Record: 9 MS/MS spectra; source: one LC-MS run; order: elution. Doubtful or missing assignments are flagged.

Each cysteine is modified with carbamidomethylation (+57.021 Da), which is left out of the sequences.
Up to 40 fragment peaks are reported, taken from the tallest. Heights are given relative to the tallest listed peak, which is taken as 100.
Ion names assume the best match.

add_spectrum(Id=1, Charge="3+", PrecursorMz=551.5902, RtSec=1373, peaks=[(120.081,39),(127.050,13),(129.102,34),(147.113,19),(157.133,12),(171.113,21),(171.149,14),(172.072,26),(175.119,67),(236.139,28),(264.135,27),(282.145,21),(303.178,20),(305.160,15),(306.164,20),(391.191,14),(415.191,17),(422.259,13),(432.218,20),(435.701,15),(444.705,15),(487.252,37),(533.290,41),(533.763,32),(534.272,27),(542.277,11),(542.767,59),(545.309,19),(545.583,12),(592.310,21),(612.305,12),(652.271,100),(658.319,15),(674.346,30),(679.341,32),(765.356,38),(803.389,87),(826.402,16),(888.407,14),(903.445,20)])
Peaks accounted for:
y1 175.119
y3 391.191
y5 652.271
y6 765.356
b3 415.191
b5 658.319
b7 888.407
b7^2 444.705
b7-H2O^2 435.701
b9-H2O^2 542.767
precursor-H2O^3 545.583
Interpretation: (+42.01)-RTDKDTEITCSER
Est. probability: 0.70

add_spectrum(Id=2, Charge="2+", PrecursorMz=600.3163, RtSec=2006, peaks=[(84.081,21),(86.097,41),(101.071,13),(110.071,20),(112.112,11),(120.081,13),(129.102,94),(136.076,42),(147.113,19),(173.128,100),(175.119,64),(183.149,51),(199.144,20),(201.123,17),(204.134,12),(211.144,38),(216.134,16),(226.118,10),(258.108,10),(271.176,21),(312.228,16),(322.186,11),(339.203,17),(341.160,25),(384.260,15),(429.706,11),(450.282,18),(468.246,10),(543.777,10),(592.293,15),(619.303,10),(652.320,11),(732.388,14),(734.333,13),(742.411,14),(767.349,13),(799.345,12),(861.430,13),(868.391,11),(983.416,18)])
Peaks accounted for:
y1 147.113
y2 204.134
y6 619.303
y7 732.388
y8 861.430
b2 211.144
b3 339.203
b4 468.246
y1-H2O 129.102
a1 112.112
a2 183.149
immonium K-NH3 84.081
immonium L/I 86.097
immonium Q 101.071
Interpretation: (+26.02)-LAQELDDGKGK
Est. probability: 0.60

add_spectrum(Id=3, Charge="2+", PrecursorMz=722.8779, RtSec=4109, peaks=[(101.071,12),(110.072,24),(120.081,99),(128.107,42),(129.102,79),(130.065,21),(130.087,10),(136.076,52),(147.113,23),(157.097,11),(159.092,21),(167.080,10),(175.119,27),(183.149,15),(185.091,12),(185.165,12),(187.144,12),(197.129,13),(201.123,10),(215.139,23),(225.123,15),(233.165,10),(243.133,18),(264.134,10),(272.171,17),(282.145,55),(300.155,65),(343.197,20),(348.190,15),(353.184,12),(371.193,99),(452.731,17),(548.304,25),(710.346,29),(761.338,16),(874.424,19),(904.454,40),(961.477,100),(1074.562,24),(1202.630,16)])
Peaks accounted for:
y1 147.113
y3 348.190
y5 548.304
y8 904.454
y8^2 452.731
y9 961.477
y10 1074.562
y12 1202.630
b2 243.133
b3 300.155
b4 371.193
y1-H2O 129.102
y1-NH3 130.087
b2-H2O 225.123
b3-H2O 282.145
b4-H2O 353.184
a1 128.107
a2 215.139
a4 343.197
SL internal 201.123
Interpretation: (+42.01)-ISGAIGPCVSLNSK
Est. probability: 0.85
Elemental formula: C61H105N17O21S; Calculated monoisotopic mass: 1443.7392 Da; Mass error: +1.4 ppm; Source protein: Protein transport protein Sec23A (Sec23a, Q01405); Species: Mus musculus; Order not fixed by the main ion series: I1-S2, P7-V9, S10-L11, N12-S13

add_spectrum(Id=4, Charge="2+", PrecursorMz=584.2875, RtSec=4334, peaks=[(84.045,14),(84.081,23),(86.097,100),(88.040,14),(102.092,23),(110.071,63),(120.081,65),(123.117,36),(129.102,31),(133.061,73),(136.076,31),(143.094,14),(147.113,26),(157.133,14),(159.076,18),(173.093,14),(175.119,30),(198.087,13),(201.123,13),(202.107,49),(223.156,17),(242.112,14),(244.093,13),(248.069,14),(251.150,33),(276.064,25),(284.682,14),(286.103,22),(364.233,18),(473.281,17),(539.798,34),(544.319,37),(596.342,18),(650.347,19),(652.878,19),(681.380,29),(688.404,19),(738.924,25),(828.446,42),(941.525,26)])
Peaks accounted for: none made
Interpretation: not identified

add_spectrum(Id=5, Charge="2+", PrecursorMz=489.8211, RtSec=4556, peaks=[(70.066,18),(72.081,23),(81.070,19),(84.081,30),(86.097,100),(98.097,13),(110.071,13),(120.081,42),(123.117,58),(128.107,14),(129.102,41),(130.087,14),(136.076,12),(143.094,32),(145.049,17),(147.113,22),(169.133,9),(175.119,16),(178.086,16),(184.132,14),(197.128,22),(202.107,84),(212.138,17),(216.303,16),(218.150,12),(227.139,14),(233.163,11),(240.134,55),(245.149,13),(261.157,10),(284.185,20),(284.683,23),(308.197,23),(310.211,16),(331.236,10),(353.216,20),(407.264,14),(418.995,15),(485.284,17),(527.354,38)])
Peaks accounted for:
y1 147.113
y2 218.150
y3 331.236
y5 527.354
b2 240.134
b3 353.216
y1-H2O 129.102
y1-NH3 130.087
a1 98.097
a2 212.138
IVP internal 310.211
immonium P 70.066
immonium V 72.081
immonium K-NH3 84.081
immonium L/I 86.097
Interpretation: (+26.02)-VNIVPVIAK
Est. probability: 0.90
Calculated monoisotopic mass: 977.6274 Da; Mass error: +0.3 ppm; Order not fixed by the main ion series: V1-N2, P5-V6

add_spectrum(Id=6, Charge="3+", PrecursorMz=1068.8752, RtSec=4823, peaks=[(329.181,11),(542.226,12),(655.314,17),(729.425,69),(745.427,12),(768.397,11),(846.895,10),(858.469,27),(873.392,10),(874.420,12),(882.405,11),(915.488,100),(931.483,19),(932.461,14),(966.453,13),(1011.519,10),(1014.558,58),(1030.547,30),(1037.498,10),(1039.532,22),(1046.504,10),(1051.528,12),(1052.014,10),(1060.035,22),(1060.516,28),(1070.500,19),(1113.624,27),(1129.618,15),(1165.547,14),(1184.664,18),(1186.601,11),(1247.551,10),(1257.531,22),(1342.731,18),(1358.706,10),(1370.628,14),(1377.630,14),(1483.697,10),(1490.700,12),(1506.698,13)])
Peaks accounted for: none made
Interpretation: no peptide assigned

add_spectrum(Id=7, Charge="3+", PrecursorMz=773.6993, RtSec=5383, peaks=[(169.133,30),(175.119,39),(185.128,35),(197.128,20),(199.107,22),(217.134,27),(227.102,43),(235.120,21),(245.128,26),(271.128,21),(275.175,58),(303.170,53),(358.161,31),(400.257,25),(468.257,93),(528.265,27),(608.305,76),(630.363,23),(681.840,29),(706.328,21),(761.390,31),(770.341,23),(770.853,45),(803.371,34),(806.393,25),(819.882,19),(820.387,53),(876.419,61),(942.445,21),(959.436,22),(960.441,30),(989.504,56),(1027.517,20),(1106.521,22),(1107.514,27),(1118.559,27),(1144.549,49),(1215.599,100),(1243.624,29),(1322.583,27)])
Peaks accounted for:
y4 468.257
y11 1322.583
b2 271.128
b3 358.161
b5 528.265
Interpretation: (+42.01)-LDSLGLCPVSCSMEFIPHSK
Est. probability: 0.40

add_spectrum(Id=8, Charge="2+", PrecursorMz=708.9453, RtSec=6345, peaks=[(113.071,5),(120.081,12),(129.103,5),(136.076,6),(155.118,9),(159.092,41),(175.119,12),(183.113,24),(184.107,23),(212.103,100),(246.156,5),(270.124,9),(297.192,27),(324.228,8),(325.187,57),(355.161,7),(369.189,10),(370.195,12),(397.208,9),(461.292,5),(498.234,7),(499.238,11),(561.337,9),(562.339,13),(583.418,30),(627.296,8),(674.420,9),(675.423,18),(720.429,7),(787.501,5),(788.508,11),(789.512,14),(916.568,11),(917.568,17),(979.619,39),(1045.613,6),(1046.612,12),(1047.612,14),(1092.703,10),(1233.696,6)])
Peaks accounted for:
y5 583.418
y9 979.619
y10 1092.703
b2 212.103
b3 325.187
y1-H2O 129.103
a1 113.071
a2 184.107
a3 297.192
LLP internal 324.228
LPEG internal 397.208
Interpretation: (+26.02)-NALLPEGIPLLLK
Est. probability: 0.35

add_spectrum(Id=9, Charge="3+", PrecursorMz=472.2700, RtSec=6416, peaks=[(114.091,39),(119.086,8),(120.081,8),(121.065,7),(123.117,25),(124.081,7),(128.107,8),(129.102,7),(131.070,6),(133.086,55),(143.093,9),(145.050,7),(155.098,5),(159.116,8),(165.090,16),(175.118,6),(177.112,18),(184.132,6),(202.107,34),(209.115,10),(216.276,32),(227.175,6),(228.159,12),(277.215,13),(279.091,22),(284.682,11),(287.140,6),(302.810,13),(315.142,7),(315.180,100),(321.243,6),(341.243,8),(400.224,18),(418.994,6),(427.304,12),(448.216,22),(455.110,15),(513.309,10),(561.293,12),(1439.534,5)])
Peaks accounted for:
y1 175.118
y4 448.216
y5 561.293
b2 287.140
b3 400.224
b4 513.309
Interpretation: (+26.02)-LM(+15.99)LLLEVISGER
Est. probability: 0.40

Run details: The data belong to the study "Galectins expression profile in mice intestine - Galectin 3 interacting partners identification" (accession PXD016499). Organism of origin: Mus musculus. The study asks whether glycolipid- and galectin-driven (GL-Lect) endocytosis operates in mouse intestinal enterocytes. Galectins in jejunum enterocyte lysates were enriched with lactose beads and identified by MS. His-tagged galectin-3 bound to jejunum (versus PBS alone) was pulled down with Ni-NTA to identify its binding partners. Jejunum enterocyte lysates (Triton X-100/NP40); lactose-agarose pull-down with on-bead trypsin/LysC digestion, or Gal3-His Ni-NTA pull-down, SDS-PAGE band, in-gel digestion, StageTip desalting; nanoLC-MS/MS on Q Exactive HF-X or Orbitrap Fusion. Sample conditions: strain: C57BL/6; material: jejunum enterocytes. Digestion: trypsin. Peptides were fragmented with HCD.